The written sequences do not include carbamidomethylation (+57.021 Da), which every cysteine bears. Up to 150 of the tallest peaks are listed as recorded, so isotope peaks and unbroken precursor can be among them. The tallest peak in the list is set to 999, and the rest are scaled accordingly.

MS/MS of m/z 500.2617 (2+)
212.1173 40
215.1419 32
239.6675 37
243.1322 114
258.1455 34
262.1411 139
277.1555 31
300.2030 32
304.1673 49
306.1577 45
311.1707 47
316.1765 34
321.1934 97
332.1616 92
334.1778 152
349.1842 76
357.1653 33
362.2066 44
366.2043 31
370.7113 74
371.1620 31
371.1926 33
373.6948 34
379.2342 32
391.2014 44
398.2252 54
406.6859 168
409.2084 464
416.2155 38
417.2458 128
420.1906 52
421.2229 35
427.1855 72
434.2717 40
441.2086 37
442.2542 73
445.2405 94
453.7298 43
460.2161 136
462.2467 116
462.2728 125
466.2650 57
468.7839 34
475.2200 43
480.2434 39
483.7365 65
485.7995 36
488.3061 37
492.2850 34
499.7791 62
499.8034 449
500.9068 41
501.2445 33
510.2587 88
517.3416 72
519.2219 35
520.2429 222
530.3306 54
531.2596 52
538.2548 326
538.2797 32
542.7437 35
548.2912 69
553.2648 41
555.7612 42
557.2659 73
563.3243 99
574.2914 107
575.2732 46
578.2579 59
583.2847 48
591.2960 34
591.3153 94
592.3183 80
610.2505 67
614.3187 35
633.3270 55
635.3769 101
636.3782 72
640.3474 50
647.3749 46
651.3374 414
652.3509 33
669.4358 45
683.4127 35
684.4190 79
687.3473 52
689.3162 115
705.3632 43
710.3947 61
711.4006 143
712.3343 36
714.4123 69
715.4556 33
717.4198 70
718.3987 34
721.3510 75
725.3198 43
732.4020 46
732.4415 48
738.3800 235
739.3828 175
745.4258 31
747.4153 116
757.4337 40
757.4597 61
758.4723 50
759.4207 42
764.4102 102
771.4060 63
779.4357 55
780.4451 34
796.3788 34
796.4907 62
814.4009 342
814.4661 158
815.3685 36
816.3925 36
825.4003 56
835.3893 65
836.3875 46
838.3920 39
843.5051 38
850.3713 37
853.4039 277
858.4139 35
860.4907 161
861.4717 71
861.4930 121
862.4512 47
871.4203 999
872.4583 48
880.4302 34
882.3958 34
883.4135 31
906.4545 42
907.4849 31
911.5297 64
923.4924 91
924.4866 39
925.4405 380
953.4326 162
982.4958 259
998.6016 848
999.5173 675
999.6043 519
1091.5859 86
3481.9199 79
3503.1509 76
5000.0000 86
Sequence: KGYLEFDK, confident, 99%
Modifications: none; Calculated mass: 998.5073 Da; Mass error: +1.5 ppm; Share of listed intensity explained: 37%; Bonds covered: 7 of 7; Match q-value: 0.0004
Annotated peaks:
871.4203: y7
999.5173: precursor
409.2084: y3
651.3374: y5
814.4009: y6
538.2548: y4
853.4039: b7
738.3800: b6
520.2429: y4-H2O
739.3828: b6 13C
334.1778: internal-GYL
262.1411: y2
462.2728: b4
574.2914: b5-NH3
563.3243: a5
321.1934: a3
445.2405: b4-NH3
591.3153: b5
332.1616: b3-NH3
349.1842: b3
721.3510: b6-NH3
835.3893: b7-H2O
633.3270: y5-H2O
836.3875: b7-H2O 13C
391.2014: y3-H2O
553.2648: internal-YLEF
796.3788: y6-H2O

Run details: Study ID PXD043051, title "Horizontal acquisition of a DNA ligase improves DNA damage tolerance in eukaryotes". Sample origin: Adineta vaga. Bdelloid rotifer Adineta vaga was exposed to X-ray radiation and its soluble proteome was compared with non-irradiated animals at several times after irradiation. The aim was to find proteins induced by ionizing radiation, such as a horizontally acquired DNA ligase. Conditions of this sample: material: whole animal soluble protein extract. Protein digestion was performed with trypsin. Instrument used: timsTOF Pro.